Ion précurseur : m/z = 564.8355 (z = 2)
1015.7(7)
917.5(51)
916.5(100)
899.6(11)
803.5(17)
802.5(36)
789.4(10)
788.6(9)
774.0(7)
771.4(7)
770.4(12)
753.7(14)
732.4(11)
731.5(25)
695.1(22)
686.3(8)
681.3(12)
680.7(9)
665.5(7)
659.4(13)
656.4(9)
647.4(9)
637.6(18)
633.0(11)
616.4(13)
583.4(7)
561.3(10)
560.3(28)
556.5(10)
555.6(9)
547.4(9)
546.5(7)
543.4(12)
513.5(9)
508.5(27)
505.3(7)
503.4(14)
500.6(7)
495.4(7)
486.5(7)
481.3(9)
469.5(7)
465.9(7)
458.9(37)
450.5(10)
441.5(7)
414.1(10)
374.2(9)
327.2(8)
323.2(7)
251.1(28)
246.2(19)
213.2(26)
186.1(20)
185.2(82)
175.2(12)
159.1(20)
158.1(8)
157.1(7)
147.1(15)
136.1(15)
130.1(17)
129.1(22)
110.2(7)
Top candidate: LVNADIEKVK
Match probability: 0.65
Other possibilities: LVNADLEKVK [0.30]
The sequence fits with Ile and with Leu.
Precursor neutral mass: 1127.656 Da
Explained peaks under the best match:
  129.1 y1-H2O+
  147.1 y1+
  185.2 a2+
  213.2 b2+
  246.2 y2+
  327.2 b3+
  374.2 y3+
  458.9 y8++
  495.4 b5-H2O+
  503.4 y4+
  508.5 y9++
  616.4 y5+
  731.5 y6+
  732.4 y6+ 13C
  802.5 y7+
  803.5 y7+ 13C
  916.5 y8+
  917.5 y8+ 13C
  1015.7 y9+

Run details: Protein digestion was performed with trypsin. The instrument in this experiment was Orbitrap Fusion; ions were fragmented by HCD. Expect fragment mass errors of up to 0.5 m/z.